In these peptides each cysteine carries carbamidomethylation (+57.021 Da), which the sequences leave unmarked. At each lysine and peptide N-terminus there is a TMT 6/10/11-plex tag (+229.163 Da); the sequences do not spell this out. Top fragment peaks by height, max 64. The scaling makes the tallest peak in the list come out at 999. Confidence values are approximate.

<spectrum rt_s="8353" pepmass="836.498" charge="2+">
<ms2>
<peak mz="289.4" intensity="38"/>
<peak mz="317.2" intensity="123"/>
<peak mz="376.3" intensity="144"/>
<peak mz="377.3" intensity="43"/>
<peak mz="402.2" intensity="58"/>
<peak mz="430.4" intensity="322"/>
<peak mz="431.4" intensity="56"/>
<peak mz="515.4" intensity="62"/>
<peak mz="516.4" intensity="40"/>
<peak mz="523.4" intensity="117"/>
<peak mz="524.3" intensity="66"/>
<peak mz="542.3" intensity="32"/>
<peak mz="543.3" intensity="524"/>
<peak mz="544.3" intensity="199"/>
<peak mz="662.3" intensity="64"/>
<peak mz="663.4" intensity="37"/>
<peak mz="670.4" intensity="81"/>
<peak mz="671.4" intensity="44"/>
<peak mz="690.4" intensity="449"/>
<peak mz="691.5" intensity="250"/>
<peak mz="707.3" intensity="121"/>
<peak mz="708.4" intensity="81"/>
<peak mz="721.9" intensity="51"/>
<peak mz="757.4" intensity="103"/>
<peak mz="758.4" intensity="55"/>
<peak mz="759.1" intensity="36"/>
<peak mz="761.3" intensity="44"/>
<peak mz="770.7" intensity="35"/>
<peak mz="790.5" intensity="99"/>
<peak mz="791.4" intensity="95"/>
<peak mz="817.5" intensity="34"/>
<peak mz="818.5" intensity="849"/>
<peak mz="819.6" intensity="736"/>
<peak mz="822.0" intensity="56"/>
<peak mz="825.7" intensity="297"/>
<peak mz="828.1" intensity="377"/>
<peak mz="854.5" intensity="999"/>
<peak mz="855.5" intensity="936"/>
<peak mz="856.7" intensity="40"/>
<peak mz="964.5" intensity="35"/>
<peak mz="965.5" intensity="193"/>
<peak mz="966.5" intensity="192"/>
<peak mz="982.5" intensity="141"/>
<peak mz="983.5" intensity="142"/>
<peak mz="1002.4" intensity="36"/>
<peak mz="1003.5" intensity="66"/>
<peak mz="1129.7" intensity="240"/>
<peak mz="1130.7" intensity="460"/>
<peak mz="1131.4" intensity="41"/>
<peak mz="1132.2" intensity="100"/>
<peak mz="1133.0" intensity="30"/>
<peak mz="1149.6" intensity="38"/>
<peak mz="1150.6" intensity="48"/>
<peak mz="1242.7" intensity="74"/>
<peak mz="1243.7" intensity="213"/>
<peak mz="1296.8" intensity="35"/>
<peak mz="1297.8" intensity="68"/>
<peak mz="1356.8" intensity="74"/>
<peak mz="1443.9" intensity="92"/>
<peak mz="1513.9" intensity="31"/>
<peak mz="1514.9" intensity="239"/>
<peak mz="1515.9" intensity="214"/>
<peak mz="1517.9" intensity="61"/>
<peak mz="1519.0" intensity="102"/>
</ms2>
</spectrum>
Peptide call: SLLFQPSFFK (very strong, 99%)
Modified residues: only the fixed ones; Theoretical neutral mass: 1670.9802 Da; Share of listed intensity explained: 50%; Protein's organism: Paratrimastix pyriformis; Observed mass: 1670.981 Da
Fragment matches:
mz,ion
317.2,b1
376.3,y1
377.3,y1 13C
402.2,a2
430.4,b2
431.4,b2 13C
515.4,a3
523.4,y2
543.3,b3
544.3,b3 13C
670.4,y3
671.4,y3 13C
690.4,b4
691.5,b4 13C
757.4,y4
758.4,y4 13C
790.5,a5
818.5,b5
854.5,y5
964.5,y6-H2O
965.5,y6-NH3
982.5,y6
1002.4,b7
1129.7,y7
1149.6,b8
1242.7,y8
1296.8,b9

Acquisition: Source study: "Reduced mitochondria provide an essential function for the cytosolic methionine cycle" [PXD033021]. Organism: Paratrimastix pyriformis. Experimental condition: material: cells; tmt channels: differential centrifugation subcellular fractions (LOPIT). Enzyme used for proteolysis: trypsin. MS instrument: Orbitrap Fusion | fragmentation: CID. Fragment masses are of low resolution, good to about 0.5 m/z.